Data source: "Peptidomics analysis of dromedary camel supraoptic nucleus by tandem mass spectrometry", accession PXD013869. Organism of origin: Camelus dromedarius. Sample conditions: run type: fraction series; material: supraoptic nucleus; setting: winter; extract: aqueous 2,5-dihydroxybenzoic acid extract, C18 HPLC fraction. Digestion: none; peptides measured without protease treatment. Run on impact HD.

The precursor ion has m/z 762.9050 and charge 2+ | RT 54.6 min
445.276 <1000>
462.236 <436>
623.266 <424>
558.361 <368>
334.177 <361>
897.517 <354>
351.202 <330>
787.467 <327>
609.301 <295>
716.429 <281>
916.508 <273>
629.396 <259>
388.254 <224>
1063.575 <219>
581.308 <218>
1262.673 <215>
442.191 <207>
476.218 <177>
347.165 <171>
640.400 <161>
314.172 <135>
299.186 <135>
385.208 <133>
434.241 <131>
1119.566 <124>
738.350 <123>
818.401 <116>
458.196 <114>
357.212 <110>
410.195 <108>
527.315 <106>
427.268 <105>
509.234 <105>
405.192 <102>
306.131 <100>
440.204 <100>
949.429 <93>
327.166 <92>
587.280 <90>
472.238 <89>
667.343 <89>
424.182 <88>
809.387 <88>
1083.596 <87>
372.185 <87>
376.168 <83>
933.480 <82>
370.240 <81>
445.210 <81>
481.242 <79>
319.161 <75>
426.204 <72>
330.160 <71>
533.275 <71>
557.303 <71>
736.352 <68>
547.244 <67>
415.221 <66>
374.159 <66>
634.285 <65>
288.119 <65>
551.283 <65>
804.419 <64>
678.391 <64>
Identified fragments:
288.12: int EAS
334.18: b3
388.25: y3
427.27: y4-H2O
434.24: a4
445.21: b4-NH3
445.28: y4
462.24: b4
558.36: y5
581.31: a5
609.30: b5
629.40: y6
716.43: y7
738.35: b6
787.47: y8
809.39: b7
916.51: y9
949.43: b9-H2O
1063.58: y10
1262.67: y12
Sequence: YVAQFEASALGKQL [very strong]
Elemental formula: C70H109N17O21
Calculated mass: 1523.7984 Da
Intensity explained: 50%
Bond coverage: 10 of 13
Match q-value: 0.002
Precursor neutral mass: 1523.795 Da